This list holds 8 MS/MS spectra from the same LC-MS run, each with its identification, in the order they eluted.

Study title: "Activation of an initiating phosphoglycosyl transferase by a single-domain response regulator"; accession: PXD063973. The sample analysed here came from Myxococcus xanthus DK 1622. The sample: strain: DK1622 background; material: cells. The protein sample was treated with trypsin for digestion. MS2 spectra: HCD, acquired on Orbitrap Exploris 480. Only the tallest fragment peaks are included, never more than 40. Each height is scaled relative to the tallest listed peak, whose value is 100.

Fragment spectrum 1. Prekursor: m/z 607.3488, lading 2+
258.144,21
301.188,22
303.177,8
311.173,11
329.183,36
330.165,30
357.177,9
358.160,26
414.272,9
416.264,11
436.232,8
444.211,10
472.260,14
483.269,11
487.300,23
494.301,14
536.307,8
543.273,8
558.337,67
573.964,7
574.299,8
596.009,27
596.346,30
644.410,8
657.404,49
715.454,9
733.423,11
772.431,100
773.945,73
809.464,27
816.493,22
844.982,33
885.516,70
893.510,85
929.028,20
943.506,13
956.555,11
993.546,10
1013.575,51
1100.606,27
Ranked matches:
1) LSGALDVAALQR, very strong
Measured neutral mass: 1212.683 Da
Ion assignments:
m/z 258.144: b3
m/z 301.188: a4
m/z 303.177: y2
m/z 311.173: b4-H2O
m/z 329.183: b4
m/z 357.177: internal-GALD
m/z 416.264: y3
m/z 487.300: y4
m/z 558.337: y5
m/z 657.404: y6
m/z 772.431: y7
m/z 885.516: y8
m/z 893.510: b10-H2O
m/z 956.555: y9
m/z 1013.575: y10
m/z 1100.606: y11

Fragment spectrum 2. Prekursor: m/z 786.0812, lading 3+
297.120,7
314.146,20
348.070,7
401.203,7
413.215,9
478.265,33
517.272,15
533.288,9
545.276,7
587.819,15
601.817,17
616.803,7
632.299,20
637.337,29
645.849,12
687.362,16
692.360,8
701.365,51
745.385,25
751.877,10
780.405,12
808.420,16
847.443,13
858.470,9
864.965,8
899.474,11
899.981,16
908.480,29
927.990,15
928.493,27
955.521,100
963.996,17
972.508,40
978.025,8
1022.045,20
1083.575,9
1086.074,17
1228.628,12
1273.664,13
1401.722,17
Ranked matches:
1) GLATAVSHHGTGLAQPLLDAAEAR, strong
Measured neutral mass: 2355.222 Da
Ion assignments:
m/z 478.265: y9++
m/z 517.272: y5
m/z 533.288: y10-H2O++
m/z 545.276: b12++
m/z 601.817: b13++
m/z 632.299: y6
m/z 637.337: b14++
m/z 692.360: b15-H2O++
m/z 701.365: b15++
m/z 745.385: y7
m/z 780.405: parent-NH3+++
m/z 858.470: y8
m/z 955.521: y9
m/z 1083.575: y10
m/z 1273.664: b14
m/z 1401.722: b15

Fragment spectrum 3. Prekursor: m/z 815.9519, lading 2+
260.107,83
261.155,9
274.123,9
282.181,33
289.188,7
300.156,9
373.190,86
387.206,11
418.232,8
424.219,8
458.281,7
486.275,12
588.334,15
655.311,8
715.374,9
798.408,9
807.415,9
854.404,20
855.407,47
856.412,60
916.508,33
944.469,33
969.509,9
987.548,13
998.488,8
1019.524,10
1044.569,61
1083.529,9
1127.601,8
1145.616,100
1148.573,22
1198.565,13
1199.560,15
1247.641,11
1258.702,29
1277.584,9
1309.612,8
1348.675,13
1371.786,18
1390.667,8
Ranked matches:
1) VC(cam)LITGATGGIGLEAAK, strong
Measured neutral mass: 1629.889 Da
Ion assignments:
m/z 260.107: b2
m/z 274.123: internal-C(cam)L
m/z 289.188: y3
m/z 300.156: internal-GLE
m/z 373.190: b3
m/z 387.206: internal-C(cam)LI
m/z 418.232: y4
m/z 458.281: a4
m/z 486.275: b4
m/z 588.334: y6
m/z 715.374: b7
m/z 916.508: y10
m/z 987.548: y11
m/z 1044.569: y12
m/z 1127.601: y13-H2O
m/z 1145.616: y13
m/z 1258.702: y14
m/z 1371.786: y15

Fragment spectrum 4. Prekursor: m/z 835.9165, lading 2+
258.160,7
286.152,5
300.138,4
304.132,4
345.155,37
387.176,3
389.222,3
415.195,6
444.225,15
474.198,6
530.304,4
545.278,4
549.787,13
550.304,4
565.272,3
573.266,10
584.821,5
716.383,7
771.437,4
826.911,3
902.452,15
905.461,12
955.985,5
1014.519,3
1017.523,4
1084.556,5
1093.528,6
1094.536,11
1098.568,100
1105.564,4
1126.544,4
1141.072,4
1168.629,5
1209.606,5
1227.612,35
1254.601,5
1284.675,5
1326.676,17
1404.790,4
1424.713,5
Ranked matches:
1) VM(ox)GIQMDASFVITDK, strong
Measured neutral mass: 1669.818 Da
Ion assignments:
m/z 304.132: b3
m/z 545.278: b5
m/z 826.911: parent-H2O++
m/z 1126.544: y10
m/z 1254.601: y11
m/z 1424.713: y13

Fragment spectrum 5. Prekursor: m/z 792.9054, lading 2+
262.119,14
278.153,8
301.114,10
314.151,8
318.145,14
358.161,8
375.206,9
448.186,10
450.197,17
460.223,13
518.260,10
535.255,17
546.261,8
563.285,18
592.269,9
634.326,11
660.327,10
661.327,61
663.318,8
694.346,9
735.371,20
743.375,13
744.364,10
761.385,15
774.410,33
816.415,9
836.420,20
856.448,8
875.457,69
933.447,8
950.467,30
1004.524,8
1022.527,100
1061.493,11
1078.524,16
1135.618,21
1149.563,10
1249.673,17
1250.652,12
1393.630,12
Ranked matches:
1) TSFNLFTLGNLSDR, strong
Measured neutral mass: 1583.796 Da
Ion assignments:
m/z 262.119: internal-FN
m/z 318.145: b3-H2O
m/z 450.197: b4
m/z 546.261: b5-NH3
m/z 563.285: b5
m/z 661.327: y6
m/z 774.410: y7
m/z 875.457: y8
m/z 1004.524: y9-H2O
m/z 1022.527: y9
m/z 1078.524: b10-NH3
m/z 1135.618: y10

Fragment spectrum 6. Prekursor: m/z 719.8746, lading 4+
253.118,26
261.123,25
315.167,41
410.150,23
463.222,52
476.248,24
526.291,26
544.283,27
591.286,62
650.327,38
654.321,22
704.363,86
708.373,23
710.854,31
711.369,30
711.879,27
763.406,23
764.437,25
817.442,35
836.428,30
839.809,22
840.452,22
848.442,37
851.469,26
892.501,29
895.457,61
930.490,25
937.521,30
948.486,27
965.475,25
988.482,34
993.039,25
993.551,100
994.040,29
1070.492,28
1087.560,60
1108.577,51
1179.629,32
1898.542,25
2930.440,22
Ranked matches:
1) KTPPPADELSAVQSYLAGSFLLQNSSR, strong
Measured neutral mass: 2875.469 Da
Ion assignments:
m/z 315.167: internal-VQS
m/z 463.222: y4
m/z 526.291: y9++
m/z 591.286: y5
m/z 704.363: y6
m/z 711.369: b14++
m/z 817.442: y7
m/z 836.428: b8
m/z 840.452: b16-H2O++
m/z 948.486: b19-NH3++
m/z 1108.577: y10
m/z 1179.629: y11

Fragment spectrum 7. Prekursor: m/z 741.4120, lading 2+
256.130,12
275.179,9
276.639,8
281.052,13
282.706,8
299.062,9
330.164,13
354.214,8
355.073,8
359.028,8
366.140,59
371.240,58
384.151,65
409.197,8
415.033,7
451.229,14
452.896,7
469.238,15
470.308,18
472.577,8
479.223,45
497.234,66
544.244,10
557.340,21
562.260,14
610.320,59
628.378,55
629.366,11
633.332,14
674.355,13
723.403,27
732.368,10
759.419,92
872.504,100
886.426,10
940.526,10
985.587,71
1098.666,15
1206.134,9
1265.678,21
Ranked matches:
1) (pyro)-QGNTLLLMASVPVR, very strong
Measured neutral mass: 1480.809 Da
Ion assignments:
m/z 354.214: y3-NH3
m/z 366.140: b4-H2O
m/z 371.240: y3
m/z 384.151: b4
m/z 469.238: a5
m/z 470.308: y4
m/z 479.223: b5-H2O
m/z 497.234: b5
m/z 557.340: y5
m/z 610.320: b6
m/z 628.378: y6
m/z 723.403: b7
m/z 759.419: y7
m/z 872.504: y8
m/z 985.587: y9
m/z 1098.666: y10

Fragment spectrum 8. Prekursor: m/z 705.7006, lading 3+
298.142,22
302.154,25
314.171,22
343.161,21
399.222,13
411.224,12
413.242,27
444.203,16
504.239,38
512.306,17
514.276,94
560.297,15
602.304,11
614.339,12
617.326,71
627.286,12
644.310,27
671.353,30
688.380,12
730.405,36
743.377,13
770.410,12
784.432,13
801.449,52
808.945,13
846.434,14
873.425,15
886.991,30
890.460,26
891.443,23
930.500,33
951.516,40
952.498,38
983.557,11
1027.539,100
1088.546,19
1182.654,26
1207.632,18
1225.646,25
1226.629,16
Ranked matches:
1) MGLVNEVFPTPEALLEEAR, very strong
Measured neutral mass: 2114.080 Da
Ion assignments:
m/z 298.142: internal-PEA
m/z 302.154: b3
m/z 314.171: internal-EAL
m/z 343.161: internal-VNE
m/z 411.224: internal-PEAL
m/z 504.239: y4
m/z 514.276: y9++
m/z 617.326: y5
m/z 627.286: b6-NH3
m/z 644.310: b6
m/z 730.405: y6
m/z 743.377: b7
m/z 801.449: y7
m/z 873.425: b8-NH3
m/z 930.500: y8
m/z 1027.539: y9
m/z 1088.546: b10
m/z 1207.632: y11-H2O
m/z 1225.646: y11